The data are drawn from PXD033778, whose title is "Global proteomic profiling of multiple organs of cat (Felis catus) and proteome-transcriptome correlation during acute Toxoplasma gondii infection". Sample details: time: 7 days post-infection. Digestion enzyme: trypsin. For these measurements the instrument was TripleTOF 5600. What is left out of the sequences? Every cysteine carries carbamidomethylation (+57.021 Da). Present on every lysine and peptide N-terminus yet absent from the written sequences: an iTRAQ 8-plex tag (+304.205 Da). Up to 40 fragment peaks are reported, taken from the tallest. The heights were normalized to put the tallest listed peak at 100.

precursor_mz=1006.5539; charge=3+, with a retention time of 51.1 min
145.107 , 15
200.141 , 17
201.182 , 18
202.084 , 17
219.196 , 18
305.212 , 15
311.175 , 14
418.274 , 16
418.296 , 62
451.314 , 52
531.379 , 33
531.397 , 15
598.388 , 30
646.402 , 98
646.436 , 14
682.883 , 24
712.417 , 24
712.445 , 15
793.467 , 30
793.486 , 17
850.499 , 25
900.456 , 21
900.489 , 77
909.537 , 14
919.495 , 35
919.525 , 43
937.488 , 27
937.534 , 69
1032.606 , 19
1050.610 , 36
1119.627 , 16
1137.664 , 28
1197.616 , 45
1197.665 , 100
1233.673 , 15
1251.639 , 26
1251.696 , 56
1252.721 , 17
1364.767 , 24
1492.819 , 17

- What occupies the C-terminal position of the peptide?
  Lysine [K].

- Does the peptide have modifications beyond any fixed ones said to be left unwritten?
  Negative.

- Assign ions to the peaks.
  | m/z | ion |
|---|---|
| 1197.665 | y8+ |
| 646.402 | b3+ |
| 900.489 | y5+ |
| 937.534 | b6+ |
| 418.296 | b1+ |
| 1251.696 | b9+ |
| 451.314 | y1+ |
| 919.525 | b6-H2O+ |
| 1050.610 | b7+ |
| 531.379 | b2+ |
| 793.467 | b4+ |
| 598.388 | y2+ |
| 1137.664 | b8+ |
| 850.499 | b5+ |
| 1364.767 | b10+ |
| 712.417 | y3+ |
| 1032.606 | b7-H2O+ |
| 202.084 | internal-SN |
| 1492.819 | b11+ |
| 1119.627 | b8-H2O+ |
| 305.212 | tag ion |
| 1233.673 | b9-H2O+ |
| 909.537 | a6+ |

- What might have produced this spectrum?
  1. LLDFGSLSNLQVTQPTVGMNFK (near certain, 99%)

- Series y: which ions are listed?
  y1, y2, y3, y5 and y8.

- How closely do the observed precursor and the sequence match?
  theoretical_mz=1006.5578; error=-3.9 ppm.

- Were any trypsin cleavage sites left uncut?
  Missed sites: 0.